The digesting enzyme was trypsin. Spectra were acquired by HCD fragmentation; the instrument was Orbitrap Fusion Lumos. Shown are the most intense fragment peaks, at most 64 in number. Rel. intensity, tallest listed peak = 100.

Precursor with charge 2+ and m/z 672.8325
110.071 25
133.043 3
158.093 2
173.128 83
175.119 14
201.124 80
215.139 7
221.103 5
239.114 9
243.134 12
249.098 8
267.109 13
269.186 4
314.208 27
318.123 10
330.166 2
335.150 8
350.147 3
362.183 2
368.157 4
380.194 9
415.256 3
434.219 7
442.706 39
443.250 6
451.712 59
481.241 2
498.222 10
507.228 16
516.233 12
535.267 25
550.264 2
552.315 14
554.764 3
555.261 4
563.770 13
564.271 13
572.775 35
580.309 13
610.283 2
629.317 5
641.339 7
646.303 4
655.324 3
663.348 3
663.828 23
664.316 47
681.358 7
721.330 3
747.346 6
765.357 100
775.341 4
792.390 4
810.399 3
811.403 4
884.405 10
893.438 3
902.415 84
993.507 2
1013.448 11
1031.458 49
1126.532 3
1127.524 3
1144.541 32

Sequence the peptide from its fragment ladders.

Taking the precursor at m/z 672.8325 with its charge of 2+, we get a neutral mass of 1343.650 Da.

y series (read from the C-terminus; start 19.018, water plus a proton):
y1 175.119: +156.101 = R
y2 335.150: +160.031 = C(+57.02)
y3 434.219: +99.069 = V
y4 535.267: +101.048 = T
y6 765.357: +230.090 = possibly E + T, or M + V
y7 902.415: +137.058 = H
y8 1031.458: +129.043 = E
y9 1144.541: +113.083 = L/I
Between the last y ion and the whole peptide (MH+): 200.12 = possibly L/I + S, or T + V

b ladder as read from the N-terminus, with a proton (1.007) as the base:
b2 201.124: +200.117 = possibly L/I + S, or T + V
b3 314.208: +113.084 = L/I
b4 443.250: +129.042 = E
b5 580.309: +137.059 = H
b6 681.358: +101.049 = T
b7 810.399: +129.041 = E

These steps get as far as [200.117]LEHTETVC[Carbamidomethyl]R, leaving the gaps open. Any L could be I.

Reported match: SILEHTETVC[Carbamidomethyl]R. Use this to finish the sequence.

The gap of 200.117 is SI, calculated 200.116.
Whole peptide: calculated 1343.650 Da, measured 1343.650.

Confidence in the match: firm, 99%
Identified fragments:
mz,ion
765.357,y6
902.415,y7
173.128,a2
201.124,b2
451.712,y7++
1031.458,y8
442.706,y7-H2O++
572.775,y9++
1144.541,y9
314.208,b3
110.071,imm(H)
535.267,y4
663.828,precursor-H2O++
507.228,y8-H2O++
552.315,a5
175.119,y1
267.109,internal EH
564.271,y9-H2O++ 13C
563.770,y9-H2O++
580.309,b5
243.134,internal LE
516.233,y8++
1013.448,y8-H2O
884.405,y7-H2O
318.123,y2-NH3
380.194,internal LEH
239.114,internal HT
335.150,y2
249.098,internal EH-H2O
681.358,b6
215.139,internal LE-CO
434.219,y3
747.346,y6-H2O
443.250,b4
629.317,y10++
221.103,internal HT-H2O
792.390,b7-H2O
368.157,internal EHT
646.303,y5-H2O
1127.524,y9-NH3
810.399,b7
350.147,internal EHT-H2O
663.348,b6-H2O
415.256,a4
1126.532,y9-H2O
133.043,imm(C(cam))
893.438,b8-H2O
481.241,internal LEHT
158.093,y1-NH3
362.183,internal LEH-H2O
330.166,internal ETV